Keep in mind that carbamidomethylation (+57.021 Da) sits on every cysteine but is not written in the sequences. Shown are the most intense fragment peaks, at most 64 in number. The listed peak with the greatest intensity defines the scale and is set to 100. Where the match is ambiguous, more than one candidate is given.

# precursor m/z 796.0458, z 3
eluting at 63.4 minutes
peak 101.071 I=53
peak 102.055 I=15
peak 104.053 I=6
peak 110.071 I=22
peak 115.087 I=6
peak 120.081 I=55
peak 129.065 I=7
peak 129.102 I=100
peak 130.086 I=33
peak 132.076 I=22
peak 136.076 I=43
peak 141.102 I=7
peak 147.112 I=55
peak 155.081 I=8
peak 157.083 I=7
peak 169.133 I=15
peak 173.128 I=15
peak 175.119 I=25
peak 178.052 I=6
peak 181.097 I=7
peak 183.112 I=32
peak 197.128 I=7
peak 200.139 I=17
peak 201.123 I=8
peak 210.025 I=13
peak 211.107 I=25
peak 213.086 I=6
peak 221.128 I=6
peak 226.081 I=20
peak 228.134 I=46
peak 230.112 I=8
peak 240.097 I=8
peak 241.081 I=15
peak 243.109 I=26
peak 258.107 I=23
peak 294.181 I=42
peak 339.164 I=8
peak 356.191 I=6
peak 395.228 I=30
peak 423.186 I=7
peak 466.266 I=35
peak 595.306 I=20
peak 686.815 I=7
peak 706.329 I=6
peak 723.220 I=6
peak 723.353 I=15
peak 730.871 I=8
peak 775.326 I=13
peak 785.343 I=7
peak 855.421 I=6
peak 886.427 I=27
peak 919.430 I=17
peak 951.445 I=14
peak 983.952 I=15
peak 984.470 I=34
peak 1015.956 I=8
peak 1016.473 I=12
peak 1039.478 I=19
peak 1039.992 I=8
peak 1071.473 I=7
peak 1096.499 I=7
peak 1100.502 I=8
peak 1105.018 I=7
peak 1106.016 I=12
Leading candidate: INQEEQRPVQM[Oxidation]MYQEATFK
ID confidence: 0.65
Lower-ranked matches: INQEEQRPVQMM[Oxidation]YQEATFK (0.35)
Too few site-determining ions to place the modification firmly.
From protein: Serpin B9 (SERPINB9, P50453)
Organism: Homo sapiens
Ion assignments for the first candidate:
147.112 → y1
294.181 → y2
395.228 → y3
466.266 → y4
595.306 → y5
886.427 → y7
951.445 → y15++
1015.956 → y16++
228.134 → b2
356.191 → b3
129.102 → y1-H2O
130.086 → y1-NH3
1100.502 → y9-CH4SO
1071.473 → y17-NH3++
211.107 → b2-NH3
339.164 → b3-NH3
200.139 → a2
169.133 → int(PV-CO)
197.128 → int(PV)
230.112 → int(QE-CO)
240.097 → int(QE-H2O)
243.109 → int(NQ)
258.107 → int(QE)
101.071 → imm(Q)
102.055 → imm(E)
104.053 → imm(M)
120.081 → imm(F)
136.076 → imm(Y)

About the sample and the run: The origin of the sample is Homo sapiens. Sample conditions: material: peripheral blood mononuclear cells; treatment: inflammatory stimulation plus dexamethasone; extract: cytoplasmic proteins. Protease for the digest: trypsin. Note that fragmentation was by HCD.